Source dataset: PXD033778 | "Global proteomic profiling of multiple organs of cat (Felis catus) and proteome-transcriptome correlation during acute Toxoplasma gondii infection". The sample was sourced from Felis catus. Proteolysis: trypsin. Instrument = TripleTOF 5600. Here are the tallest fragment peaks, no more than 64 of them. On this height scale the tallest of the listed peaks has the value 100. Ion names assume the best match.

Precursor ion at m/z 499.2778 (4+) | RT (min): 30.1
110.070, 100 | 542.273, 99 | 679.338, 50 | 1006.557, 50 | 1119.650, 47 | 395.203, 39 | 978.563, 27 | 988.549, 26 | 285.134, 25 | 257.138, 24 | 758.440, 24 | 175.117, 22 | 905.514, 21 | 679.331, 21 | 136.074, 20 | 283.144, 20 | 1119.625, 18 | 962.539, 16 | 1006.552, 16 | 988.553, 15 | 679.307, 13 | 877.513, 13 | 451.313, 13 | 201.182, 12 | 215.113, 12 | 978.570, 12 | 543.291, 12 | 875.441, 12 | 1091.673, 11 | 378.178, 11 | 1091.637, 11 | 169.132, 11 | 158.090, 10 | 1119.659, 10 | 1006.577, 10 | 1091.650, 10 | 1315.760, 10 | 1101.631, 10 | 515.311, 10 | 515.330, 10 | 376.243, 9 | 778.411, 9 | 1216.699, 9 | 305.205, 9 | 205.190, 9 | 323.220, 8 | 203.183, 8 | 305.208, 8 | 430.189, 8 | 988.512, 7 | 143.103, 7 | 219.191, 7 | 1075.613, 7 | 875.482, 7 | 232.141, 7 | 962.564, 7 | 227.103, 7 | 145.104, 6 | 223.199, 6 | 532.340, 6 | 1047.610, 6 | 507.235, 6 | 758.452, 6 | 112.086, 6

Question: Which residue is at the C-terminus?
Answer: R = arginine.

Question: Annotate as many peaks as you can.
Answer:
- 175.12: y1 +R
- 232.14: y2 +G
- 395.20: y3 +Y
- 542.27: y4 +F
- 679.33: y5 +H
- 778.41: y6 +V
- 875.44: y7 +P
- 988.55: y8 +L
- 376.24: b1 +[iTRAQ8plex]-A
- 758.45: b4 +RPE
- 905.51: b5 +F
- 1006.56: b6 +T
- 1119.65: b7 +L
- 1216.70: b8 +P
- 1315.76: b9 +V
- 158.09: y1-17
- 215.11: y2-17
- 378.18: y3-17
- 515.33: b2-17
- 988.55: b6-18
- 1101.63: b7-18
- 978.57: a6
- 1091.65: a7
- 227.10: int PE
- 257.14: int HF-28
- 285.13: int HF
- 110.07: immonium H
- 112.09: immonium R-17
- 136.07: immonium Y

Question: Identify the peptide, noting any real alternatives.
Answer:
1) [iTRAQ8plex]-ARPEFTLPVHFYGR | confident, 99%